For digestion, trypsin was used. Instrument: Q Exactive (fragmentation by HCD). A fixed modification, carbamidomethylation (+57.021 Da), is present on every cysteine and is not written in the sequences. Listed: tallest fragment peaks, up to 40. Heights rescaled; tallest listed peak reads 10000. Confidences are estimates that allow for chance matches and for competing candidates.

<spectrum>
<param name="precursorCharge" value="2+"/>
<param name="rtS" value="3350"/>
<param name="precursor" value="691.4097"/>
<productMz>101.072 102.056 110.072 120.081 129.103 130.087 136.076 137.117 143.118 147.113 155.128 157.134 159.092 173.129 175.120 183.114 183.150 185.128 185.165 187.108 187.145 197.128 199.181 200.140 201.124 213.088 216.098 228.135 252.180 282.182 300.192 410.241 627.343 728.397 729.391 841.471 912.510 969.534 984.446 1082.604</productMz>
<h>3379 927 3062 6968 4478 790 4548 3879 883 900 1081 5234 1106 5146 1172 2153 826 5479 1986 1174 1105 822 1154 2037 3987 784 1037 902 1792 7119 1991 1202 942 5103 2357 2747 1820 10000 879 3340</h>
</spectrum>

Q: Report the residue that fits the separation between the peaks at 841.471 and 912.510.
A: Observed 71.039, residue mass 71.037, matched to alanine (A).

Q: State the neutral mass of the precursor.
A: Neutral mass = 2 × (m/z − 1.00728) = 1380.805 Da.

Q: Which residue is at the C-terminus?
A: Arginine, written R.

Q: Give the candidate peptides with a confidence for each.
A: LSVLGAITSVQQR[+10.0083]
Match probability: 99%
Could also be: none found

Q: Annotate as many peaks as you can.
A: 185.128 (y1), 627.343 (y5), 728.397 (y6), 841.471 (y7), 912.510 (y8), 969.534 (y9), 1082.604 (y10), 201.124 (b2), 300.192 (b3), 183.114 (b2-H2O), 282.182 (b3-H2O), 173.129 (a2), 187.108 (internal SV), 200.140 (internal VQ-CO), 228.135 (internal VQ), 101.072 (Q immonium)

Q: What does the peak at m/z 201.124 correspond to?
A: m/z 201.124: b2, the first 2 residues (LS), charge 1+.